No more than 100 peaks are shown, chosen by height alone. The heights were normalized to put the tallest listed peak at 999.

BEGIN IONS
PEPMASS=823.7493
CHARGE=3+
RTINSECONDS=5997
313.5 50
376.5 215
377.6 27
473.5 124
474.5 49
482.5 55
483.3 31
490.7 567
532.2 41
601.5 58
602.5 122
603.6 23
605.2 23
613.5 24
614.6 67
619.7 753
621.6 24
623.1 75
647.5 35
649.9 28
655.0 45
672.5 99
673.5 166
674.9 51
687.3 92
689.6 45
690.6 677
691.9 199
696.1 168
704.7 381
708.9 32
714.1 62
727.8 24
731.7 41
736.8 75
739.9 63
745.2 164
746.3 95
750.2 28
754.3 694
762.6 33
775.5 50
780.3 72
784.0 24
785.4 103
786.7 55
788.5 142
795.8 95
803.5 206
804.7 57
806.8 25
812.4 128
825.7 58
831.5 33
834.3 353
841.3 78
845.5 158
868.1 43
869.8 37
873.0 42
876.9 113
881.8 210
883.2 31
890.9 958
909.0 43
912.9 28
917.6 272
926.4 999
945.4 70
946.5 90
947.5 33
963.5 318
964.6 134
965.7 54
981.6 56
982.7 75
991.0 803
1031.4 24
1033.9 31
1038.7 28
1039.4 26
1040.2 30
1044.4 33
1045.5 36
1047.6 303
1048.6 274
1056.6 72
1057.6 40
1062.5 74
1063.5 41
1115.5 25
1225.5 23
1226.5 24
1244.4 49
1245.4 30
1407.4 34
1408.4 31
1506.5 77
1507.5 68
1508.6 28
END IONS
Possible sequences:
- NVDK[+229.1629]NDEAEYVC[+57.0215]IAENK[+229.1629] (prob. 99%)
Elemental formula: C99[13C]8H171N25[15N]2O37S
Backbone bonds with an ion: 8 of 16
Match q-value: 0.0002
Source protein: Neural cell adhesion molecule 1 (Ncam1, P13595)
Protein positions: 277-293
Species: Mus musculus
Order taken from the database: N1-E9
Fragment assignments: b13²⁺ 890.9, y3 619.7, b11²⁺ 754.3, y4 690.6, y2 490.7, b10²⁺ 704.7, b12²⁺ 834.3, y6 963.5, b16²⁺ 1047.6, y1 376.5, b13-H2O²⁺ 881.8, y5 803.5, y4-NH3 673.5, b11-H2O²⁺ 745.2, y6+i 964.6, y2-NH3 473.5, y3-NH3 602.5, y4-H2O 672.5, b9²⁺ 623.1, y2-NH3+i 474.5, y1+i 377.6, y8²⁺ 613.5, y3-NH3+i 603.6

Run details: The sample was sourced from Mus musculus. Recorded for this sample: strain: C2C12; material: myoblast cells; treatment: APEX-galectin-1 proximity labeling; extract: streptavidin enrichment of biotinylated proteins. The peptides result from digestion with trypsin. Run on Orbitrap Fusion, fragmented with CID. Low-resolution MS/MS; allow 0.5 m/z on fragment masses.